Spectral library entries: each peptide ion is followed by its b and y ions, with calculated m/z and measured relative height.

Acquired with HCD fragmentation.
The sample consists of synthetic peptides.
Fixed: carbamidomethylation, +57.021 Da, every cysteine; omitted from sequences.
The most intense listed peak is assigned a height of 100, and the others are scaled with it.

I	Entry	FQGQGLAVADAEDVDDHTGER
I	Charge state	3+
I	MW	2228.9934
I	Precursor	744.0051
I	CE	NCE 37
|mz|height|assignment|
|-----|-----|-----|
|175.119|30|y1|
|276.134|54|b2|
|333.156|13|b3|
|361.183|25|y3|
|462.231|25|y4|
|586.744|12|y10^2|
|599.290|100|y5|
|622.263|15|y11^2|
|631.320|11|b6|
|702.357|9|b7|
|714.317|47|y6|
|715.295|30|y13^2|
|829.344|34|y7|
|928.412|41|y8|
|1043.439|34|y9|
|1172.481|18|y10|
|1243.519|24|y11|
|1358.546|29|y12|
|1429.583|39|y13|
|1528.651|10|y14|
END

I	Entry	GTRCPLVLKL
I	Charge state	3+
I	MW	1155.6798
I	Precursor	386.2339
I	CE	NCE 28
|mz|height|assignment|
|-----|-----|-----|
|132.102|26|y1|
|159.076|3|b2|
|236.678|4|y4^2|
|238.108|11|b4^2|
|260.197|100|y2|
|286.634|75|b5^2|
|315.178|15|b3|
|341.747|5|y6^2|
|343.176|15|b6^2|
|373.281|47|y3|
|472.349|65|y4|
|475.208|75|b4|
|499.813|5|y8^2|
|572.261|3|b5|
|585.433|9|y5|
|682.486|3|y6|
|685.345|33|b6|
|784.413|4|b7|
END

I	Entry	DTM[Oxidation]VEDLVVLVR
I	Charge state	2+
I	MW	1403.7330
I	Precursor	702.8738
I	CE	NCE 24
|mz|height|assignment|
|-----|-----|-----|
|175.119|15|y1|
|217.082|4|b2|
|274.187|15|y2|
|364.117|50|b3|
|387.271|31|y3|
|463.186|24|b4|
|486.340|34|y4|
|585.408|25|y5|
|592.228|12|b5|
|594.836|40|y10^2|
|645.360|8|y11^2|
|698.492|15|y6|
|707.255|6|b6|
|813.519|45|y7|
|820.339|15|b7|
|919.408|15|b8|
|942.562|100|y8|
|1018.476|10|b9|
|1041.630|64|y9|
|1131.560|5|b10|
|1188.666|7|y10|
|1230.629|2|b11|
END

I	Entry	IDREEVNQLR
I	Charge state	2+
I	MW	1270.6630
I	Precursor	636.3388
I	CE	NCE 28
|mz|height|assignment|
|-----|-----|-----|
|175.119|20|y1|
|229.118|2|b2|
|288.203|3|y2|
|385.219|6|b3|
|416.262|2|y3|
|428.712|1|b7^2|
|492.741|4|b8^2|
|514.262|5|b4|
|522.283|100|y8^2|
|530.305|5|y4|
|549.283|1|b9^2|
|579.797|3|y9^2|
|629.373|13|y5|
|643.305|10|b5|
|742.373|4|b6|
|758.416|6|y6|
|856.416|5|b7|
|887.458|10|y7|
|984.474|8|b8|
|1097.559|12|b9|
END

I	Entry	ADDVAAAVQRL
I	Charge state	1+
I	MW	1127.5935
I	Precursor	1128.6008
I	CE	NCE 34
|mz|height|assignment|
|-----|-----|-----|
|288.203|6|y2|
|302.098|16|b3|
|401.167|16|b4|
|416.262|6|y3|
|472.204|21|b5|
|515.330|6|y4|
|543.241|27|b6|
|586.367|6|y5|
|614.278|24|b7|
|657.404|6|y6|
|713.346|7|b8|
|728.441|6|y7|
|827.510|100|y8|
|942.537|77|y9|
|997.506|12|b10|
END

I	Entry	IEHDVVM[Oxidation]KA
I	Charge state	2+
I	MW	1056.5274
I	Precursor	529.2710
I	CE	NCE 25
|mz|height|assignment|
|-----|-----|-----|
|218.150|14|y2|
|243.134|13|b2|
|347.182|1|b6^2|
|365.185|8|y3|
|380.193|13|b3|
|408.208|100|y7^2|
|420.700|1|b7^2|
|464.254|7|y4|
|472.729|18|y8^2|
|484.747|11|b8^2|
|495.220|8|b4|
|563.322|6|y5|
|594.288|10|b5|
|678.349|15|y6|
|693.357|13|b6|
|815.408|20|y7|
|840.392|19|b7|
|944.451|3|y8|
|968.487|1|b8|
END

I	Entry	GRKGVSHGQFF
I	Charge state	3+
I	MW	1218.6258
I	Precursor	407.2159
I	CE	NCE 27
|mz|height|assignment|
|-----|-----|-----|
|166.086|50|y1|
|214.130|1|b2|
|249.661|1|b5^2|
|313.155|8|y2|
|342.225|1|b3|
|361.706|13|b7^2|
|390.217|14|b8^2|
|454.246|100|b9^2|
|498.315|2|b5|
|503.759|1|y9^2|
|527.781|47|b10^2|
|585.347|1|b6|
|722.406|3|b7|
|779.427|3|b8|
|907.486|1|b9|
END

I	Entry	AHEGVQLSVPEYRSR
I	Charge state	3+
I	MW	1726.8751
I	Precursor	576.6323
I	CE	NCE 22
|mz|height|assignment|
|-----|-----|-----|
|209.103|34|b2|
|291.161|3|y4^2|
|338.146|12|b3|
|404.209|5|y6^2|
|453.743|1|y7^2|
|494.236|3|b5|
|497.259|3|y8^2|
|553.801|3|y9^2|
|617.831|9|y10^2|
|667.365|4|y11^2|
|695.875|36|y12^2|
|760.397|100|y13^2|
|807.411|3|y6|
END